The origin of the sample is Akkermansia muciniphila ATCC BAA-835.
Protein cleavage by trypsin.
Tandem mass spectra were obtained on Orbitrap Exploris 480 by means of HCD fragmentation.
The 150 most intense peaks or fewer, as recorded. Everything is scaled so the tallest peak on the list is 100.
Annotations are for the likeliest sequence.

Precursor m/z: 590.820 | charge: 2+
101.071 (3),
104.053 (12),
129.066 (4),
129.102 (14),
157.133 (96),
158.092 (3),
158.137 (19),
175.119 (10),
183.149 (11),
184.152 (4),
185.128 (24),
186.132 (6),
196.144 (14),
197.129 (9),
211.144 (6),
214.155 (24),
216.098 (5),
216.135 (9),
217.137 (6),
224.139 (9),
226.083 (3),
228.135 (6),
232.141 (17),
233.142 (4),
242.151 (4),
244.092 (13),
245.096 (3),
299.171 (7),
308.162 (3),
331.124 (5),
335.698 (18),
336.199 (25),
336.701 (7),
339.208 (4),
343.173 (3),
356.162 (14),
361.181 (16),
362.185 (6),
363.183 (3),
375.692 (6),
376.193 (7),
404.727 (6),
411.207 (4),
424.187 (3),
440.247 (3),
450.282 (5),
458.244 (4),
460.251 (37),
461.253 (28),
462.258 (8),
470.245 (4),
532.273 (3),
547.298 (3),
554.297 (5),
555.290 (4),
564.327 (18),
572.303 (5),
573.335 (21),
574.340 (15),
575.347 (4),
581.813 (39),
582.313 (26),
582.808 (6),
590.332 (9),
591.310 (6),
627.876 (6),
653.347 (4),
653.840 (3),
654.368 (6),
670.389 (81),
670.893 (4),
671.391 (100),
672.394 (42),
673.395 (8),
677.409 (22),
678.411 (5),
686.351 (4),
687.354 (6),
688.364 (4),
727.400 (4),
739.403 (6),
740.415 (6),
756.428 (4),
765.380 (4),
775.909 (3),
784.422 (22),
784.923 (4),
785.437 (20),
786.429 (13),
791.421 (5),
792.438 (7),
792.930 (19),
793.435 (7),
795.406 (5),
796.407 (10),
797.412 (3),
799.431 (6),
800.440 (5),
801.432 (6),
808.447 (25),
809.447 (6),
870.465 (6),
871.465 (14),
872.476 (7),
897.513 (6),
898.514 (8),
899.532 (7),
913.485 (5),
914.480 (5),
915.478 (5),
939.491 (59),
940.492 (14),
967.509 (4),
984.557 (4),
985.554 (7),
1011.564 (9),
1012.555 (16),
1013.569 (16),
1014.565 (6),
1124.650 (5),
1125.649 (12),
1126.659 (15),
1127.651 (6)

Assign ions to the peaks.
101.071	a1
104.053	M immonium
158.092	y1-NH3
175.119	y1
214.155	a2
224.139	b2-H2O
242.151	b2
339.208	y5^2
356.162	b3-NH3
404.727	y6^2
450.282	y3
470.245	y7^2
547.298	y4-NH3
564.327	y4
581.813	precursor-H2O^2
582.313	precursor-H2O^2 13C
677.409	y5
678.411	y5 13C
791.421	y6-NH3
808.447	y6
809.447	y6 13C
939.491	y7
940.492	y7 13C

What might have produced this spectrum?
QIMMLNFKR
How sure: 99%
Another precursor seems to contribute: AINESKLNLNPLVEGR, charge 3, m/z 589.66; its peaks: b2 185.128, y2 232.141, b3 299.171, y3 361.181, y4 460.251, y5 573.335, y6 670.389, b7 756.428, b8 870.465, y8 897.513, y9 1011.564